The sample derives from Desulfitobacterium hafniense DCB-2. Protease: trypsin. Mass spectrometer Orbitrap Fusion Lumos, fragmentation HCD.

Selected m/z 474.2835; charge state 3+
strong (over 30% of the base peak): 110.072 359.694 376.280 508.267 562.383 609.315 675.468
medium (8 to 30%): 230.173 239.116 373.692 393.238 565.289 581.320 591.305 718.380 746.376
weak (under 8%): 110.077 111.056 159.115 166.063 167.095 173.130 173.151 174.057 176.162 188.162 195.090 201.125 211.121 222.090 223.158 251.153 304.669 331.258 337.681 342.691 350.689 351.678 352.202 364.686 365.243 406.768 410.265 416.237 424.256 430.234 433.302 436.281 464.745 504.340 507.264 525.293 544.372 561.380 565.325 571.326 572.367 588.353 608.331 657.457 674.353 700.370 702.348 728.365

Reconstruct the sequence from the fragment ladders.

Since the precursor at m/z 474.2835 has charge 3+, its neutral mass is 1419.829 Da.

Reading the y ions from the C-terminus, with water plus a proton (19.018) as the start:
y1 376.280: +357.262 = K(+229.16)
y3 562.383: +186.103 = perhaps S + V (order unknown)
y4 675.468: +113.085 = L/I
From the last y ion to the whole peptide (MH+): 745.37 = a stretch of undetermined residues

b ions in order from the N-terminus, measured from a proton (1.007):
b1 393.238: +392.231 = Y with the terminal +229.16
b2 508.267: +115.029 = D
b3 609.315: +101.048 = T
b4 746.376: +137.061 = H

Sequence with mass gaps: [+229.1629]-YDTHL[186.103 Da]K[+229.1629]. I and L are not distinguished.

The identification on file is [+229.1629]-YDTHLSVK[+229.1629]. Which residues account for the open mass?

186.103 = SV (calculated 186.100)
Calculated mass 1419.813 Da; observed 1419.829 Da.

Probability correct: 99%
Peak labels: 110.072: immonium H; 173.130: int(LS-CO); 201.125: int(LS); 211.121: int(TH-CO); 223.158: int(HL-CO); 230.173: cleaved tag; 239.116: int(TH); 251.153: int(HL); 352.202: int(THL); 364.686: b4-H2O(2+); 365.243: a1; 373.692: b4(2+); 376.280: y1; 393.238: b1; 406.768: y5(2+); 430.234: b5(2+); 464.745: b6-H2O(2+); 508.267: b2; 544.372: y3-H2O; 562.383: y3; 581.320: a3; 591.305: b3-H2O; 609.315: b3; 657.457: y4-H2O; 675.468: y4; 718.380: a4; 728.365: b4-H2O; 746.376: b4